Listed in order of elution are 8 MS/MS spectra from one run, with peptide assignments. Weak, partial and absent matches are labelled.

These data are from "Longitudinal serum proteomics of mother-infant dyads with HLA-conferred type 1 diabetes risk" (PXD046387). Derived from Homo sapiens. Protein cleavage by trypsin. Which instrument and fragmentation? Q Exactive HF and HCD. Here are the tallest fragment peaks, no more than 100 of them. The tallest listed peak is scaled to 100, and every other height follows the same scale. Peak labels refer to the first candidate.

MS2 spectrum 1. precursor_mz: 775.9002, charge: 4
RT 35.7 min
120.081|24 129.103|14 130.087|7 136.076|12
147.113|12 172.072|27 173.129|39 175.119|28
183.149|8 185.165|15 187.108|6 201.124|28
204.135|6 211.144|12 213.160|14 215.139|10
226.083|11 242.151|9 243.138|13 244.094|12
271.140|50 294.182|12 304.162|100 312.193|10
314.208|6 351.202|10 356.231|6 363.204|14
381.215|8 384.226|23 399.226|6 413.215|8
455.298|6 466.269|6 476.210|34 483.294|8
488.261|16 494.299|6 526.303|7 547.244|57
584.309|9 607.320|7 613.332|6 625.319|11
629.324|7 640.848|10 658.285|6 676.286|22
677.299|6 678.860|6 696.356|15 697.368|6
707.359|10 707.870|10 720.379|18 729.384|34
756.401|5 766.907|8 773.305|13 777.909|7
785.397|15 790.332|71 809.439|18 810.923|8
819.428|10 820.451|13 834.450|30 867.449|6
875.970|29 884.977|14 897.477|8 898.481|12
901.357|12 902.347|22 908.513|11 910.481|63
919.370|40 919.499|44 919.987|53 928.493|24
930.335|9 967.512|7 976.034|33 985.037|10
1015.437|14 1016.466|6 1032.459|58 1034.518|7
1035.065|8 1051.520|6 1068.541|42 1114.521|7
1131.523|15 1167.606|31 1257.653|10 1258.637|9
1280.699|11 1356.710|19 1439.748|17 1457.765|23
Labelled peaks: y1 +R at 175.12, y2 +E at 304.16, y4 +GD at 476.21, y5 +A at 547.24, y6 +E at 676.29, y7 +N at 790.33, y8 +E at 919.37, y9 +I at 1032.46, y10 +V at 1131.52, b2 +SI at 201.12, b3 +L at 314.21, b7 at 756.40, b11 at 1258.64, b19^2+ at 1035.07, y6-H2O at 658.29, y7-NH3 at 773.31, y8-H2O at 901.36, y8-NH3 at 902.35, y9-NH3 at 1015.44, y10-NH3 at 1114.52, b17-H2O^2+ at 919.99, a2 at 173.13, AGD internal at 244.09, TPL-H2O internal at 294.18, TPL internal at 312.19, PLTS internal at 399.23
Likeliest peptide: SILQ(-nh3)MSLDHHIVTPLTSLVIENEAGDER (prob. 25%)

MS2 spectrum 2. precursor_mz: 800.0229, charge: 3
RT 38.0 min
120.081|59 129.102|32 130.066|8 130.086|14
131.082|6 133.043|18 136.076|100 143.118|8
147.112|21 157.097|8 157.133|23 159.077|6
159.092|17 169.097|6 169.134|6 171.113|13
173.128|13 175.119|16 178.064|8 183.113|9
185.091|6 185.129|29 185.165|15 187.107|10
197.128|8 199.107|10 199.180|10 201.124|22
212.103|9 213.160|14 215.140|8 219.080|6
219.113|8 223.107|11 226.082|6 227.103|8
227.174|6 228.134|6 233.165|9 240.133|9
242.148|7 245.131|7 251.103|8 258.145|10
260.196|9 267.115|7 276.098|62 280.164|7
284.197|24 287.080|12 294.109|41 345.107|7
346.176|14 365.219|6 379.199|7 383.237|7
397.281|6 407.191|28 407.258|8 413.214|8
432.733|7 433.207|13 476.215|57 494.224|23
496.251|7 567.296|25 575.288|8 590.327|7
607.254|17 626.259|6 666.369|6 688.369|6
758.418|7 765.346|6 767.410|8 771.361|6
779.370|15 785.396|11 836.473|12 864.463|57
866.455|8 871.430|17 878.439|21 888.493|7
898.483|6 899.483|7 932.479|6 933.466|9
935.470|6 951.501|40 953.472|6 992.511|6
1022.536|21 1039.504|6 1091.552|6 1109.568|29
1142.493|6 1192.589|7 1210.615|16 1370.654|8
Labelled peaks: y1 +K at 147.11, y2 +L at 260.20, y4 +C(cam)F at 567.30, y5 +V at 666.37, y6 +T at 767.41, y7 +P at 864.46, y7^2+ at 432.73, y8 +S at 951.50, y9 +A at 1022.54, y10 +S at 1109.57, y11 +T at 1210.62, y12 +C(cam) at 1370.65, b2 +(carb)-SY at 294.11, b3 +L at 407.19, b4 +S at 494.22, y1-H2O at 129.10, y1-NH3 at 130.09, y10-H2O at 1091.55, y11-H2O at 1192.59, b2-H2O at 276.10, b4-H2O at 476.22, b5-H2O at 607.25, a3 at 379.20, SA-CO internal at 131.08, VG internal at 157.10, SA internal at 159.08, PT-CO internal at 171.11, LS-CO internal at 173.13, LS-H2O internal at 183.11, SP internal at 185.09, PT internal at 199.11, LS internal at 201.12, SM internal at 219.08, immonium F at 120.08, immonium C(cam) at 133.04, immonium Y at 136.08
Likeliest peptide: (carb)-SYLSMVGSC(cam)C(cam)TSASPTVC(cam)FLK (prob. 90%)
Calculated monoisotopic mass: 2397.0473 Da
Share of listed intensity explained: 57%
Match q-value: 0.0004
From protein: Vitamin D-binding protein (GC, P02774)

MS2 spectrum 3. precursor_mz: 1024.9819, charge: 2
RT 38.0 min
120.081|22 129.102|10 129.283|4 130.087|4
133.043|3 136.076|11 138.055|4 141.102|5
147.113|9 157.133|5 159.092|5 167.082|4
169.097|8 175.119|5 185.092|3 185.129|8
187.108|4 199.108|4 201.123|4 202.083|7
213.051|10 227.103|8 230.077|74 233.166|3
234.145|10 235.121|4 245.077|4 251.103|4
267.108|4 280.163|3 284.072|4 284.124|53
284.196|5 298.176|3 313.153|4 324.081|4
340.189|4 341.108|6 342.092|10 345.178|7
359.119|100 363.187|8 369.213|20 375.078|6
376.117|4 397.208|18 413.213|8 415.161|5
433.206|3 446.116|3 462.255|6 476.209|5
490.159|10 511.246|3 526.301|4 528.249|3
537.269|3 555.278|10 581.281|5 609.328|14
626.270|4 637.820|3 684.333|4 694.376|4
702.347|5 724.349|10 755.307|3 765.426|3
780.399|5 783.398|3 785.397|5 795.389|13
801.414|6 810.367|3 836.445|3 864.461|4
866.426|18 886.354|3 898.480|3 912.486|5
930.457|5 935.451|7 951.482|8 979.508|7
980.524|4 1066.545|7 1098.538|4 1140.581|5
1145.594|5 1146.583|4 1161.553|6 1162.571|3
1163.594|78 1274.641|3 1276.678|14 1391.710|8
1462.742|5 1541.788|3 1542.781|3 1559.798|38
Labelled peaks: y1 +K at 147.11, y2 +S at 234.15, y3 +E at 363.19, y4 +V at 462.26, y5 +F at 609.33, y6 +D at 724.35, y7 +A at 795.39, y8 +A at 866.43, y9 +L at 979.51, y10 +S at 1066.55, y11 +P at 1163.59, y12 +L at 1276.68, y13 +D at 1391.71, y14 +A at 1462.74, y15 +P at 1559.80, y15^2+ at 780.40, b2 +ND at 230.08, b3 +E at 359.12, b4 +M at 490.16, b8 at 886.35, y1-H2O at 129.10, y1-NH3 at 130.09, y3-H2O at 345.18, y11-H2O at 1145.59, y15-H2O at 1541.79, y15-NH3 at 1542.78, b2-NH3 at 213.05, b3-H2O at 341.11, b3-NH3 at 342.09, a2 at 202.08, PA-CO internal at 141.10, LA-CO internal at 157.13, PS-H2O internal at 167.08, PA internal at 169.10, PS internal at 185.09, LA internal at 185.13, SL internal at 201.12, DE internal at 245.08, LPS-H2O internal at 280.16, PAD internal at 284.12, LPS internal at 298.18, PSLA internal at 369.21, DEM internal at 376.12, PADL internal at 397.21, MPAD internal at 415.16, ADFV internal at 433.21, PSLAAD internal at 555.28, immonium F at 120.08
Likeliest peptide: NDEMPADLPSLAADFVESK (prob. 99%)
Calculated monoisotopic mass: 2047.9408 Da
Share of listed intensity explained: 75%
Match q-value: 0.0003
From protein: Albumin (ALB, P02768)

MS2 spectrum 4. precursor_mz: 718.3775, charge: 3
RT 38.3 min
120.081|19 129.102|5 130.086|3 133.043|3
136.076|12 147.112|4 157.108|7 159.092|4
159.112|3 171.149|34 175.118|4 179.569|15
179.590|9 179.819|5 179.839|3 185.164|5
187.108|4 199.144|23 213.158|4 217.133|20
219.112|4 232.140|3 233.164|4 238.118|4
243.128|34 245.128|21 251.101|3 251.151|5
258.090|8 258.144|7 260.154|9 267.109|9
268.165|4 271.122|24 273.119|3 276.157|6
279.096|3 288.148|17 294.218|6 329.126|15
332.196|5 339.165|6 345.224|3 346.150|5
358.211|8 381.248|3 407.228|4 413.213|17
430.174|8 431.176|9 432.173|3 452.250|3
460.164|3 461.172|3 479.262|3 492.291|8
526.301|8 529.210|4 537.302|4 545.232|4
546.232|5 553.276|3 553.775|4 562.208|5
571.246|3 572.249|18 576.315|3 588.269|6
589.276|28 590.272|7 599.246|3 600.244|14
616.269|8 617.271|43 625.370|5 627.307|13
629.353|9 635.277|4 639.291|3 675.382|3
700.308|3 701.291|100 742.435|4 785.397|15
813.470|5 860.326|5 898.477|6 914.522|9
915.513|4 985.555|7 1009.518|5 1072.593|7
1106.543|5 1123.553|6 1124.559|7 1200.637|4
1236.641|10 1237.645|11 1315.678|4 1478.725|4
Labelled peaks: y1 +R at 175.12, y2 +G at 232.14, y3 +L at 345.22, y4 +F at 492.29, y5 +H at 629.35, y6 +L at 742.44, y7 +A at 813.47, y8 +T at 914.52, y9 +A at 985.56, y10 +S at 1072.59, y11 +Q at 1200.64, y12 +D at 1315.68, y13 +Y at 1478.73, b2 +PF at 245.13, b3 +L at 358.21, b5 +FA at 576.32, b6 +V at 675.38, y1-H2O at 157.11, a2 at 217.13, immonium F at 120.08, immonium Y at 136.08
Likeliest peptide: PFLFAVYDQSATALHFLGR (prob. 99%)
Calculated monoisotopic mass: 2152.1106 Da
Share of listed intensity explained: 18%
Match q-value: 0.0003
From protein: Angiotensinogen (AGT, P01019)

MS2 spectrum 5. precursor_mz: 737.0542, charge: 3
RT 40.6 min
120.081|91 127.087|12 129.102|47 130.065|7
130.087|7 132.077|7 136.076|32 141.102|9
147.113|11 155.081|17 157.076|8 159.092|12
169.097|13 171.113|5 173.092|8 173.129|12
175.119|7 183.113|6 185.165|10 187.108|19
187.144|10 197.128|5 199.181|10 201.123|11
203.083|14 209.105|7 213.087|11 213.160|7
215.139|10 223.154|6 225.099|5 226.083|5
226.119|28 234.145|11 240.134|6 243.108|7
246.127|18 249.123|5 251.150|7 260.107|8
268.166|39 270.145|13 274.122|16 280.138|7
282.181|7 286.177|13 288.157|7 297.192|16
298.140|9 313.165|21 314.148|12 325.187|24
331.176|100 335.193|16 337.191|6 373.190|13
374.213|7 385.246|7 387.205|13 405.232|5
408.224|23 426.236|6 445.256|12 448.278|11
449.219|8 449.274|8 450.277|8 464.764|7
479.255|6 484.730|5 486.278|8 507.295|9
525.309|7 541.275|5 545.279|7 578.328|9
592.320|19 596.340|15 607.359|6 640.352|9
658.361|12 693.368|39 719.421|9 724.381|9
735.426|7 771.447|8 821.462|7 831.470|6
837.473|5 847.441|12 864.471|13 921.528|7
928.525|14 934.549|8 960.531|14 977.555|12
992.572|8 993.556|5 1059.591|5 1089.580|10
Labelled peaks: y1 +R at 175.12, y3 +QA at 374.21, y4 +A at 445.26, y5 +F at 592.32, y6 +T at 693.37, y7 +K(carb) at 864.47, y8 +L at 977.56, b2 +NQ at 243.11, y7-NH3 at 847.44, y8-NH3 at 960.53, y9-NH3 at 1059.59, b2-H2O at 225.10, b2-NH3 at 226.08, LTA-H2O internal at 268.17, LTA internal at 286.18, immonium F at 120.08, immonium W at 159.09
Likeliest peptide: NQGNTWLTAFVLK(carb)TFAQAR (prob. 40%)

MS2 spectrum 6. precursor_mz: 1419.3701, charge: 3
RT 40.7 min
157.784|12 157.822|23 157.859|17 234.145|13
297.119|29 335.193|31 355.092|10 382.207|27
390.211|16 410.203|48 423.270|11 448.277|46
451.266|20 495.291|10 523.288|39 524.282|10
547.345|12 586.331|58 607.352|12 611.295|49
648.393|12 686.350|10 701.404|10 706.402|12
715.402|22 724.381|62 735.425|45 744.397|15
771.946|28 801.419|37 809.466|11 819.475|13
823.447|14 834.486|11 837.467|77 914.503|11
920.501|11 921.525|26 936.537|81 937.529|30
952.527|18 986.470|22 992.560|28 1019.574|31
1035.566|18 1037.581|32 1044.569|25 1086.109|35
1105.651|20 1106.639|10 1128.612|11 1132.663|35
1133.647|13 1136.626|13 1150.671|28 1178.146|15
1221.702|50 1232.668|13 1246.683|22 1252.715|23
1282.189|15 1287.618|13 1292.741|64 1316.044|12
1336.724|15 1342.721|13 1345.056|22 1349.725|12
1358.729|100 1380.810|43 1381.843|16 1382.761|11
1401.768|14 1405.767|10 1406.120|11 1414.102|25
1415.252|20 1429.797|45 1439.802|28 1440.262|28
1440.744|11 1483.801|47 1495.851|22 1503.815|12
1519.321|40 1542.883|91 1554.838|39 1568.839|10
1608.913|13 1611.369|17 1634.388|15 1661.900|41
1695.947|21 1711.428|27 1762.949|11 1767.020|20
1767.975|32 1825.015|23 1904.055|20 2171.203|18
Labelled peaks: y3 +QSR at 390.21, y5 +PV at 586.33, y7 +GT at 744.40, y8 +G at 801.42, y9 +L at 914.50, y12 +DEE at 1287.62, b8 at 986.47, b3-NH3 at 297.12, b4-NH3 at 410.20, b5-NH3 at 523.29, b6-NH3 at 686.35
Likeliest peptide: QGQIIYN(-nh3)WQGAQSTQDEVAASAILTAQLDEELGGTPVQSR (prob. 10%) / Q(-nh3)GQIIYNWQGAQSTQDEVAASAILTAQLDEELGGTPVQSR (prob. 5%) / QGQ(-nh3)IIYNWQGAQSTQDEVAASAILTAQLDEELGGTPVQSR (prob. 5%)

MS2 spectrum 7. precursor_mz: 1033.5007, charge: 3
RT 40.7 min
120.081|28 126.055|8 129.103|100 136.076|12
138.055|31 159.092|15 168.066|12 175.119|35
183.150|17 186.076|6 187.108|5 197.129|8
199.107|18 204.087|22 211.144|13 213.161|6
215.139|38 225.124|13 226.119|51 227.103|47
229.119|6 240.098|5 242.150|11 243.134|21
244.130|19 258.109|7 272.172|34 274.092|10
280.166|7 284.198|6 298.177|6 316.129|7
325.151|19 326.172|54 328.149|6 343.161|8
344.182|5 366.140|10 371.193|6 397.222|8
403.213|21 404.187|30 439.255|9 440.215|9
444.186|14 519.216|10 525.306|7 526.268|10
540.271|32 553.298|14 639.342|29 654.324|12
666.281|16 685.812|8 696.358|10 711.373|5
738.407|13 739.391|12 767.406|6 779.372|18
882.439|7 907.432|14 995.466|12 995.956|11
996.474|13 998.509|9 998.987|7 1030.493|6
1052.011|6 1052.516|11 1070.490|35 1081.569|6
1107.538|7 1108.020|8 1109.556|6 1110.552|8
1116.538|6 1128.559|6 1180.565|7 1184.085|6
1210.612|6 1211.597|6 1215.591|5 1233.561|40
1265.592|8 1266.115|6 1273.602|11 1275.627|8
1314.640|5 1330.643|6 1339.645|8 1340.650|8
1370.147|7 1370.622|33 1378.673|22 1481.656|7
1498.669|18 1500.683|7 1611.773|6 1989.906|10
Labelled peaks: y1 +R at 175.12, y2 +P at 272.17, y3 +M at 403.21, y4 +H at 540.27, y5 +V at 639.34, y6 +V at 738.41, y16^2+ at 1030.49, y19^2+ +LQE at 1215.59, b2 +EL at 243.13, b3 +T at 344.18, b2-H2O at 225.12, b3-H2O at 326.17, b22-H2O^2+ at 1339.65, a2 at 215.14, TPE internal at 328.15, LQE internal at 371.19, PEVL internal at 439.26, QEW internal at 444.19, PEVLQE internal at 696.36, immonium W at 159.09
Likeliest peptide: ELTPEVLQEWLDELEEM(diox)MLVVHMPR (prob. 15%) / ELTPEVLQEWLDELEEMM(diox)LVVHMPR (prob. 15%) / ELTPEVLQEW(diox)LDELEEMMLVVHMPR (prob. 10%)

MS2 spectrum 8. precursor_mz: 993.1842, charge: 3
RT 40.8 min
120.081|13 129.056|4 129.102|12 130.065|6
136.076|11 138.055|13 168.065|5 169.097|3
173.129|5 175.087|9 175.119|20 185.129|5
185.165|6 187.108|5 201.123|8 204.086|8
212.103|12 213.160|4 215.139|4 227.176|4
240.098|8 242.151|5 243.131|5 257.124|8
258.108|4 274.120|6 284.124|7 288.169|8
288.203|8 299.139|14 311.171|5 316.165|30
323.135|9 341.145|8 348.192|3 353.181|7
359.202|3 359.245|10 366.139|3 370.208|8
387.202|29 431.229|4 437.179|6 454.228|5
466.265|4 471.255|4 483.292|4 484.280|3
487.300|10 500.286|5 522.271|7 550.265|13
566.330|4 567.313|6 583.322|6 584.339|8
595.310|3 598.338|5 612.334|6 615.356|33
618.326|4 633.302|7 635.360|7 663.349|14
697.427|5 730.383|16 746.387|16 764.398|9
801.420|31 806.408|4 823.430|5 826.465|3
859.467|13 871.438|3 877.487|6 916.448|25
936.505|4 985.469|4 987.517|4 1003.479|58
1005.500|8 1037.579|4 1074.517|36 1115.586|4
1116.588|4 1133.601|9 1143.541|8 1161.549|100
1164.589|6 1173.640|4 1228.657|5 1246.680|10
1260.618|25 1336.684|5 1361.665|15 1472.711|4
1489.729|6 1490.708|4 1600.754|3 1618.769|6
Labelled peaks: y1 +R at 175.12, y2 +L at 288.20, y4 +QA at 487.30, y5 +Q at 615.36, y6 +D at 730.38, y7 +A at 801.42, y8 +D at 916.45, y9 +S at 1003.48, y10 +A at 1074.52, y11 +S at 1161.55, y12 +V at 1260.62, y13 +T at 1361.67, y14 +Q at 1489.73, y15 +E at 1618.77, b2 +LW(ox) at 316.17, b3 +A at 387.20, b4 +Y at 550.27, b5 +L at 663.35, b6 +T at 764.40, b7 +I at 877.49, b9 +QQ at 1133.60, b10 +L at 1246.68, y9-H2O at 985.47, y11-H2O at 1143.54, y15-H2O at 1600.75, b6-H2O at 746.39, b7-H2O at 859.47, b9-H2O at 1115.59, a2 at 288.17, a4 at 522.27, VS-H2O internal at 169.10, TV-CO internal at 173.13, AL internal at 185.13, VS internal at 187.11, TV internal at 201.12, LT internal at 215.14, LL internal at 227.18, EQ-H2O internal at 240.10, IQ internal at 242.15, QQ internal at 257.12, EQ internal at 258.11, W(ox)A internal at 274.12, AYL internal at 348.19, IQQ internal at 370.21, W(ox)AY internal at 437.18, TIQQ internal at 471.26, IQQL internal at 483.29, QLLE internal at 484.28, immonium Y at 136.08, b9-H2O isotope at 1116.59
Likeliest peptide: LW(ox)AYLTIQQLLEQTVSASDADQQALR (prob. 75%)